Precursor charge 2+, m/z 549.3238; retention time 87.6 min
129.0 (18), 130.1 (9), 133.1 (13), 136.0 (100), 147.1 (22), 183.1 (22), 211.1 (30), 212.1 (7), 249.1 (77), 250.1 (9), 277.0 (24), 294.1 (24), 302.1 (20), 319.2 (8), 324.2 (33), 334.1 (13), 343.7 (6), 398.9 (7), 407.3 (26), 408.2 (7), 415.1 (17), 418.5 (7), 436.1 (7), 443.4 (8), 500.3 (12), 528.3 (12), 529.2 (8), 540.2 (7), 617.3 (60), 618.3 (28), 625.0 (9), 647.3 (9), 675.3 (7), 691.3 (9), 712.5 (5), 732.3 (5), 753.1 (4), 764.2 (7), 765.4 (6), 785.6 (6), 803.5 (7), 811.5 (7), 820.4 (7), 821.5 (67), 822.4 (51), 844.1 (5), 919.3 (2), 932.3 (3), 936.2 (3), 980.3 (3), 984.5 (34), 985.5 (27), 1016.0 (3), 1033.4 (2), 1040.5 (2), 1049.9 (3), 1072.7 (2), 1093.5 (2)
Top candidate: IYGFPIIFK
Assignment confidence: secure, 99%
Not ruled out: nothing close
Explained intensity: 59%; From protein: Pyruvate carboxylase (LOC108715122, A0A1L8GCZ4); Residues: 186-194; Precursor neutral mass: 1096.633 Da; Termini: one end was not made by the enzyme; Stretches of unproven order: P5-I6
Fragment assignments:
129.0  y(1)-H2O
136.0  Imm-Y
147.1  y(1)
249.1  a(2)
277.0  b(2)
294.1  y(2)
334.1  b(3)
407.3  y(3)
408.2  y(3) M+1
540.2  parent-H2O++
617.3  y(5)
618.3  y(5) M+1
691.3  b(6)
803.5  y(7)-H2O
821.5  y(7)
984.5  y(8)
985.5  y(8) M+1

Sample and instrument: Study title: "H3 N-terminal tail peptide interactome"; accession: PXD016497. Organism(s): Xenopus laevis. The sample: material: egg extract; extract: biotinylated H3.3 N-terminal tail peptide pull-down, streptavidin beads. The peptides result from digestion with trypsin. The spectra come from Orbitrap Fusion, and fragmentation was by HCD. The fragment scans are low resolution (about ±0.5 m/z).